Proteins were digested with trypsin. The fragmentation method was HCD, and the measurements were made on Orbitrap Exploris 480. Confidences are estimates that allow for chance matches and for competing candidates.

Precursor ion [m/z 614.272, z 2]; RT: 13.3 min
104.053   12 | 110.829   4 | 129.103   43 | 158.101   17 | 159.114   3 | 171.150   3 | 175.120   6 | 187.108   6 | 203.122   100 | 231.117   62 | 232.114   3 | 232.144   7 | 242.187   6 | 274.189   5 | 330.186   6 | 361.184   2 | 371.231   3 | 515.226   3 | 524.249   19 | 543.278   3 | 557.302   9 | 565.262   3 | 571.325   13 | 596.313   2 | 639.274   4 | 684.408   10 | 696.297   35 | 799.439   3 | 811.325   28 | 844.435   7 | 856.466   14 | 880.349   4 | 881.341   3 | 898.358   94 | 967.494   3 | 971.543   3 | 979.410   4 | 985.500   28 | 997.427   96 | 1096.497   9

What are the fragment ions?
{"104.053": "immonium M", "159.114": "VS-28 internal", "175.120": "y1", "187.108": "VS internal", "203.122": "a2", "231.117": "b2", "232.144": "y2", "330.186": "b3", "361.184": "y3", "524.249": "y4", "639.274": "y5", "696.297": "y6", "811.325": "y7", "880.349": "y8-18", "898.358": "y8", "979.410": "y9-18", "997.427": "y9", "1096.497": "y10"}

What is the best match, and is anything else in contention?
MVVSDGDYEGR
Match confidence: 99%
Probably co-isolated: LKEGDIPAEVR, 2+, precursor 613.84. Ions: b2 242.187, y2 274.189, b3 371.231, b5 543.278, y5 571.325, y6 684.408, y7 799.439, y9 985.500